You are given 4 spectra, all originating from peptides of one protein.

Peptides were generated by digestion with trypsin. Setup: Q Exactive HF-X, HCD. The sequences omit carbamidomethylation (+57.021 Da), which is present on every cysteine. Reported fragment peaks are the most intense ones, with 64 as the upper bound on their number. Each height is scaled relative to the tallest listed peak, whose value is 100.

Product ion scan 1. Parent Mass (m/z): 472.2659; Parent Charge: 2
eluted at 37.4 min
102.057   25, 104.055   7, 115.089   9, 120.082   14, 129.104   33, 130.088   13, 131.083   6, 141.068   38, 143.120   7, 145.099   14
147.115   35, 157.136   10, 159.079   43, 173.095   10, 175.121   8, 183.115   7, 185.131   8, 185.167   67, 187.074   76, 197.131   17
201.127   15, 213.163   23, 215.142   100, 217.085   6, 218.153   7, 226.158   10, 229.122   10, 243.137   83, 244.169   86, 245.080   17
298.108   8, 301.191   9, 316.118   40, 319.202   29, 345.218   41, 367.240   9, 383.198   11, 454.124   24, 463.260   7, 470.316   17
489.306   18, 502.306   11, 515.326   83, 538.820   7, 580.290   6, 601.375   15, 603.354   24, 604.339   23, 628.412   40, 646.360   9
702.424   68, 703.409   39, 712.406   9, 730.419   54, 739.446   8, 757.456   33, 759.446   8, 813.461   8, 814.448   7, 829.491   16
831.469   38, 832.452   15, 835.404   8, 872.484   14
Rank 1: ADELGITPK, 0.99
Peak assignments: 102.057: E immonium, 129.104: y1-H2O, 130.088: y1-NH3, 147.115: y1, 159.079: a2, 187.074: b2, 226.158: y2-H2O, 244.169: y2, 298.108: b3-H2O, 316.118: b3, 345.218: y3, 463.260: precursor-H2O 2+, 515.326: y5, 628.412: y6, 739.446: y7-H2O, 757.456: y7, 872.484: y8
Looks chimeric with: IEVNGITAK (2+), giving 218.153: y2, 243.137: b2, 319.202: y3, 603.354: y6, 702.424: y7, 831.469: y8

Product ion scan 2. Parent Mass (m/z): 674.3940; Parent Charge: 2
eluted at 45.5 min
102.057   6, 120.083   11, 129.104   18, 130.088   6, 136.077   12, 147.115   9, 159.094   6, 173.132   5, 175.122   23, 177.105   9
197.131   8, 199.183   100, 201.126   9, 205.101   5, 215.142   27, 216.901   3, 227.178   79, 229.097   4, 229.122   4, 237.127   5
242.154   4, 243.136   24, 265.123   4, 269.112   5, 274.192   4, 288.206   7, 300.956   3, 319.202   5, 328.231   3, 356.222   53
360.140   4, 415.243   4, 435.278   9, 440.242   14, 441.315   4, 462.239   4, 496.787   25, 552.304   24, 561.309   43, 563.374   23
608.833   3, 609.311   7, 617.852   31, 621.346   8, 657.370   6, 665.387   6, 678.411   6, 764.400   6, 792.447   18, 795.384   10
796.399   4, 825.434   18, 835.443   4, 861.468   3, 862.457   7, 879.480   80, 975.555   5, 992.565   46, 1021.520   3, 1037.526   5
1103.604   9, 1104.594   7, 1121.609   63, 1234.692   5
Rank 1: LLEISNDKFIR, 0.99
Peak assignments: 102.057: E immonium, 120.083: F immonium, 173.132: IS-CO internal, 175.122: y1, 199.183: a2, 201.126: IS internal, 215.142: LE-CO internal, 227.178: b2, 243.136: LE internal, 288.206: y2, 328.231: a3, 356.222: b3, 435.278: y3, 440.242: y7 2+, 496.787: y8 2+, 552.304: y9-H2O 2+, 561.309: y9 2+, 563.374: y4, 617.852: y10 2+, 665.387: precursor-H2O 2+, 792.447: y6, 861.468: y7-H2O, 862.457: y7-NH3, 879.480: y7, 992.565: y8, 1103.604: y9-H2O, 1121.609: y9, 1234.692: y10

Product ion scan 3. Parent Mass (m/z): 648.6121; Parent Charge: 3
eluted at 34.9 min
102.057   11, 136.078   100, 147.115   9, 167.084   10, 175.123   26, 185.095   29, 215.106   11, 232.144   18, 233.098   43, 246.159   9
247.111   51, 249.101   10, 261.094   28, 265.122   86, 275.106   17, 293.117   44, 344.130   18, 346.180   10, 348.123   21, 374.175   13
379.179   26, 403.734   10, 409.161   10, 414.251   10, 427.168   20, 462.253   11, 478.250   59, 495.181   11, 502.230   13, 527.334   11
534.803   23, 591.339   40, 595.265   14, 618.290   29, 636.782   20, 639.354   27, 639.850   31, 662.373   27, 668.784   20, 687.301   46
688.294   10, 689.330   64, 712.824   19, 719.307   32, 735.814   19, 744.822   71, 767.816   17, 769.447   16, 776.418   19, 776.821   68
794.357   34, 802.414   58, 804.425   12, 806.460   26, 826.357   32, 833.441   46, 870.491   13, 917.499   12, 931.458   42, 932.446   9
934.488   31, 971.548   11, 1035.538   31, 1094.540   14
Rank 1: EYVDTM(+15.99)ADHM(+15.99)QETWR, 0.99
Peak assignments: 102.057: a1, 136.078: Y immonium, 175.123: y1, 265.122: a2, 275.106: b2-H2O, 293.117: b2, 374.175: b3-H2O, 462.253: y3, 502.230: y7 2+, 595.265: y9 2+, 636.782: y10-CH4SO 2+, 668.784: y10 2+, 719.307: y11 2+, 744.822: y12-CH4SO 2+, 767.816: y12-H2O 2+, 776.821: y12 2+, 794.357: y13-CH4SO 2+, 826.357: y13 2+
Looks chimeric with: EMTTGNAIVM(+15.99)GR (2+), giving 232.144: y2, 261.094: b2, 379.179: y3, 478.250: y4, 591.339: y5, 662.373: y6, 776.418: y7, 833.441: y8, 934.488: y9, 1035.538: y10

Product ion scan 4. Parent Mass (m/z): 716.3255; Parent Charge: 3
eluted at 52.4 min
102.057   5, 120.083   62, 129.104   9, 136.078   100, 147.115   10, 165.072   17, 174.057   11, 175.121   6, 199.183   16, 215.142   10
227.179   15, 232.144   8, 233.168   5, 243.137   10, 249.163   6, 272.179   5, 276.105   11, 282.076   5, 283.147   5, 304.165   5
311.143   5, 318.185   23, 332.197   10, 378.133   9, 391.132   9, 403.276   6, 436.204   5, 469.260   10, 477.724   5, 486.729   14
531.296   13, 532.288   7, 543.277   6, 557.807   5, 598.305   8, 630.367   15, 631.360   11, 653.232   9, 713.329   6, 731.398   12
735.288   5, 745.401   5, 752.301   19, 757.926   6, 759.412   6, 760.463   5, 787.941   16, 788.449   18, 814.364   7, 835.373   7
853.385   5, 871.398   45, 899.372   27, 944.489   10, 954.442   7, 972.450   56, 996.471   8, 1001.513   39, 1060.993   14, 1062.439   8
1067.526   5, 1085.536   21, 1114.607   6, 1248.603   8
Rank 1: M(+15.99)QDFDVFYLTGTDEHGQK, 0.99
Peak assignments: 102.057: E immonium, 120.083: F immonium, 129.104: y1-H2O, 136.078: Y immonium, 147.115: y1, 215.142: LT internal, 276.105: b2, 283.147: FY-CO internal, 311.143: FY internal, 332.197: y3, 378.133: DFD internal, 391.132: b3, 436.204: y8 2+, 469.260: y4, 477.724: y9-H2O 2+, 486.729: y9 2+, 543.277: y10 2+, 598.305: y5, 653.232: b5, 713.329: y6, 752.301: b6, 835.373: b7-CH4SO, 853.385: y8-H2O, 871.398: y8, 899.372: b7, 954.442: y9-H2O, 972.450: y9, 1062.439: b8, 1067.526: y10-H2O, 1085.536: y10, 1248.603: y11

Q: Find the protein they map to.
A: Methionine--tRNA ligase (metG, A0AAW9JS14, Carnobacterium maltaromaticum).

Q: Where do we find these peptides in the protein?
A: MQDFDVFYLTGTDEHGQK (40-57), ADELGITPK (62-70), EYVDTMADHMQETWR (71-85), LLEISNDKFIR (86-96).

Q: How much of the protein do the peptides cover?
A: Residues covered: 53; residues in the protein: 671; coverage: 8%.